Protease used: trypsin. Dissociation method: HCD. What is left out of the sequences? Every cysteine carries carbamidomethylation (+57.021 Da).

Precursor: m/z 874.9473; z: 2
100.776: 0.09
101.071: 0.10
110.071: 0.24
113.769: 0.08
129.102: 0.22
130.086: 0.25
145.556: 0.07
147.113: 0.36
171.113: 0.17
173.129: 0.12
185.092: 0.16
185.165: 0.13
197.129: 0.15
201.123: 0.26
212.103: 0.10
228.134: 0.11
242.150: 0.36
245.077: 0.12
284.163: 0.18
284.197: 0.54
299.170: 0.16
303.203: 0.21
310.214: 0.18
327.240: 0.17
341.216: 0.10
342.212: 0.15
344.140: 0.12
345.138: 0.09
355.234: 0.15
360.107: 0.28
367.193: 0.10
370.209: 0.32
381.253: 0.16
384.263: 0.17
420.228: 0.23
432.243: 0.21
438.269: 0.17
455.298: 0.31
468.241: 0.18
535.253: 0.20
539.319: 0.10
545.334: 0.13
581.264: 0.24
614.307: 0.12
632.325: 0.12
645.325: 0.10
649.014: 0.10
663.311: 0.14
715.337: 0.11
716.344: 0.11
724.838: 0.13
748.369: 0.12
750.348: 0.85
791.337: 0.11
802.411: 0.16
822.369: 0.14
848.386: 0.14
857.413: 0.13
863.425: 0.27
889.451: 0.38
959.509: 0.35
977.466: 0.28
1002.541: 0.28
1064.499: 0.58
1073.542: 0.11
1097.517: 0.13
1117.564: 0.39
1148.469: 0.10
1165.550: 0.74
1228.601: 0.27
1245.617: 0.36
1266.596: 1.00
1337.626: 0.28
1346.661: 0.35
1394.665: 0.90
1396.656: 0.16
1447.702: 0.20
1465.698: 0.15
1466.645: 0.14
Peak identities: 147.113 y1 +K; 420.228 y3 +CL; 535.253 y4 +D; 663.311 y5 +Q; 750.348 y6 +S; 863.425 y7 +I; 977.466 y8 +N; 1064.499 y9 +S; 1165.550 y10 +T; 1266.596 y11 +T; 1337.626 y12 +A; 1394.665 y13 +G; 1465.698 y14 +A; 171.113 b2 +LG; 284.197 b3 +L; 355.234 b4 +A; 129.102 y1-18; 130.086 y1-17; 1447.702 y14-18; 724.838 y14-17^2; 327.240 a4; 173.129 int(IS-28); 201.123 int(IS); 228.134 int(NI); 242.150 int(GLA); 299.170 int(GLAG); 101.071 Imm-Q
Leading candidate: LGLAGATTSNISQDCLK, firm, 99%
Modifications: only the fixed ones | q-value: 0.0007 | Measured neutral mass: 1747.880 Da